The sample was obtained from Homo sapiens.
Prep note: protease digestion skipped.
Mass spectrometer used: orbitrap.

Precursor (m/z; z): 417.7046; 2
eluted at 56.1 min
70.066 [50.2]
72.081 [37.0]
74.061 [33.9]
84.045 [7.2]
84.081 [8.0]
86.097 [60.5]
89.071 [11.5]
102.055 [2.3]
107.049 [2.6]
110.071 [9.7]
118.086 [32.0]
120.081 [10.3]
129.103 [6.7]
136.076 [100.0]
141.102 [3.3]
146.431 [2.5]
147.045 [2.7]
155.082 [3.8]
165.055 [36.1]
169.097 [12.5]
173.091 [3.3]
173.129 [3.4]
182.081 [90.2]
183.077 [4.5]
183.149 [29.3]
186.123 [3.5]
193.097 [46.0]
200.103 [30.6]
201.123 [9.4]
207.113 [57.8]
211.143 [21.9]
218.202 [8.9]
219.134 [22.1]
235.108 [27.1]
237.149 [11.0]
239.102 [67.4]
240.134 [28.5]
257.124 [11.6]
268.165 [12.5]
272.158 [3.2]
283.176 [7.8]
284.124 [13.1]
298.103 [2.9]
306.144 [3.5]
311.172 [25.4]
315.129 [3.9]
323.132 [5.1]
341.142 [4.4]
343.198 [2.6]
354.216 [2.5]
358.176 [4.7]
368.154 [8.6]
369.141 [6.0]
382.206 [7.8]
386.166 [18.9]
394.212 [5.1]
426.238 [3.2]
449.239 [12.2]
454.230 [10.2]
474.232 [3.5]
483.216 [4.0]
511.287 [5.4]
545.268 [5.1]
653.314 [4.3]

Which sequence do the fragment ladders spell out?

From precursor m/z 417.7046 and charge 2+, the neutral mass comes to 833.395 Da.

The y series goes from the C-terminus, and its starting value is water plus a proton (19.018):
y1 182.081: +163.063 = Y
y2 239.102: +57.021 = G
y4 449.239: +210.137 = possibly L/I + P (order not shown)
Remaining mass between the last y ion and MH+: 385.16 = a gap, not read here

We read the b series from the N-terminus, starting from a proton (1.007):
b2 200.103: +199.096 = possibly A + Q (order not shown)
b3 257.124: +57.021 = G
b4 386.166: +129.042 = E
b5 483.216: +97.050 = P
From the last b ion to the whole peptide (MH+, less water): 333.18 = a gap, not read here

Across the two ladders, b 483.216 to the complement of y 239.102: 113.09 = L/I

Partial sequence: (199.096 Da)GEPLGY. Read L as L or I.

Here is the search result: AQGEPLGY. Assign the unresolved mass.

199.096 = AQ (calculated 199.096)
Peptide mass: 833.392 Da (calculated).

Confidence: 99%
Explained peaks: imm. P = 70.066; imm. E-H2O = 84.045; imm. L/I = 86.097; imm. E = 102.055; imm. Y = 136.076; y1 = 182.081; b2-NH3 = 183.077; internal-PL-CO = 183.149; b2 = 200.103; internal-PL = 211.143; y2 = 239.102; b3 = 257.124; internal-PLG = 268.165; internal-GEP = 284.124; internal-QGE = 315.129; b4-H2O = 368.154; b4-NH3 = 369.141; b4 = 386.166; y4 = 449.239; b5 = 483.216